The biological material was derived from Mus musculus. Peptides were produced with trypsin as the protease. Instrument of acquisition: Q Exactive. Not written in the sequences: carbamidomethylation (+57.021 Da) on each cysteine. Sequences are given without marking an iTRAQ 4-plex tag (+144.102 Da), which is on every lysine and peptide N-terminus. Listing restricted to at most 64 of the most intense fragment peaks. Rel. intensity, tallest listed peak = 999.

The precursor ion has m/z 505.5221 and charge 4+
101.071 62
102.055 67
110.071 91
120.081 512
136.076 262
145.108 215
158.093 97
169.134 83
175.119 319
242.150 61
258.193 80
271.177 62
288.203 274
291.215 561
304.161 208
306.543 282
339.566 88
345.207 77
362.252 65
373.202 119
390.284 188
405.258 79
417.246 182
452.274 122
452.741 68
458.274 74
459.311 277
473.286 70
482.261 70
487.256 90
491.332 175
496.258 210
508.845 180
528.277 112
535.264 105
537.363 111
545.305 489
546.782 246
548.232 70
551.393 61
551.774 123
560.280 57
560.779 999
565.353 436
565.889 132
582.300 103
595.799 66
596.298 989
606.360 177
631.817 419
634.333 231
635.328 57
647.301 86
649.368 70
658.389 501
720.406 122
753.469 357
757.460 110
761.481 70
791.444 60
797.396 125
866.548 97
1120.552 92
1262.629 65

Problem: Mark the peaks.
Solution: 175.119 y1+; 288.203 y2+; 417.246 y3+; 545.305 y4+; 658.389 y5+; 757.460 y6+; 452.741 b7++; 496.258 b8++; 1120.552 b9+; 560.779 b9++; 596.298 b10++; 1262.629 b11+; 631.817 b11++; 158.093 y1-NH3+; 271.177 y2-NH3+; 528.277 y4-NH3+; 487.256 b8-H2O++; 551.774 b9-H2O++; 242.150 internal LQ; 101.071 Q immonium; 102.055 E immonium; 120.081 F immonium; 145.108 whole tag

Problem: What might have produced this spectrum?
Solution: SQRPSGFSEAAVLQEIR - confident

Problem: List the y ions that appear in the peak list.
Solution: y1, y2, y3, y4, y5 and y6.

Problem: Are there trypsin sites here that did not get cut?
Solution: Count: 0.

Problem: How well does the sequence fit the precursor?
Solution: The calculated m/z equals 505.5239; accordingly, the error equals -3.7 ppm.

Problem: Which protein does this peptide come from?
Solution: Immunity related GTPase cinema (Irgc, D3Z720), residues 177 to 193.